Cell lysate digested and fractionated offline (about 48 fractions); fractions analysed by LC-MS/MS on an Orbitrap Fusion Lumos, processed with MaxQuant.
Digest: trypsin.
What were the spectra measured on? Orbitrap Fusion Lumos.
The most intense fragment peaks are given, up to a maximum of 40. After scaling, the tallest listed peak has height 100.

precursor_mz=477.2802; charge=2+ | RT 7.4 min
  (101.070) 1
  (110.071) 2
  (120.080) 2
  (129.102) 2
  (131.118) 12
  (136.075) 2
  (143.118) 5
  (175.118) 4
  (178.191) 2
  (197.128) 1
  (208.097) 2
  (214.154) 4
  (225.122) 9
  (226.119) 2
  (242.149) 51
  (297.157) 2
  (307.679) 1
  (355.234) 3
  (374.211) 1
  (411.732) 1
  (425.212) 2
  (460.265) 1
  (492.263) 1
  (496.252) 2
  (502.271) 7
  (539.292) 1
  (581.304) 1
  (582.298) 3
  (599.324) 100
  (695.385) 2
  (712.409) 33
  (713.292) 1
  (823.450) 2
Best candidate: LQLPGAAQR [0.99]
Mods: none
Precursor error: +0.5 ppm
Intensity explained: 84%
Cleavages seen: 5 of 8
Observed mass: 952.546 Da
Stretches of unproven order: L1-Q2, G5-A6, A7-Q8
What each peak is: 101.07 [immonium Q], 175.12 [y1], 214.15 [a2], 225.12 [b2-NH3], 226.12 [int PGA], 242.15 [b2], 297.16 [int PGAA], 355.23 [b3], 374.21 [y3], 425.21 [int PGAAQ], 502.27 [y5], 582.30 [y6-NH3], 599.32 [y6], 695.39 [y7-NH3], 712.41 [y7]